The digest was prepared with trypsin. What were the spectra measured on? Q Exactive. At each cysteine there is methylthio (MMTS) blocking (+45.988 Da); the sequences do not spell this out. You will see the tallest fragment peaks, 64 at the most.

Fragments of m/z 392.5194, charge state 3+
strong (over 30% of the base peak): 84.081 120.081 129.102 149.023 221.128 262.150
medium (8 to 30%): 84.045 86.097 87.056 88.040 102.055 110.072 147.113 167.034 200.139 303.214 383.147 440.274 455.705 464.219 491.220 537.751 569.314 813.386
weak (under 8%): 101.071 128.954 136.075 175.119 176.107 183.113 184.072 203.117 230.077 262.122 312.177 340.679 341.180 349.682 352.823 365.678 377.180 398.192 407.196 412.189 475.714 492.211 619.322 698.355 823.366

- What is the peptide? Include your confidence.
  TFNDEEHRK
Estimated confidence: 0.99

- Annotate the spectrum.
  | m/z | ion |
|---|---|
| 147.113 | y1 |
| 303.214 | y2 |
| 440.274 | y3 |
| 569.314 | y4 |
| 698.355 | y5 |
| 349.682 | y5 2+ |
| 813.386 | y6 |
| 407.196 | y6 2+ |
| 464.219 | y7 2+ |
| 537.751 | y8 2+ |
| 129.102 | y1-H2O |
| 340.679 | y5-H2O 2+ |
| 398.192 | y6-H2O 2+ |
| 455.705 | y7-NH3 2+ |
| 221.128 | a2 |
| 230.077 | internal-ND |
| 84.045 | imm E-H2O |
| 84.081 | imm K-NH3 |
| 87.056 | imm N |
| 88.040 | imm D |
| 102.055 | imm E |
| 110.072 | imm H |
| 120.081 | imm F |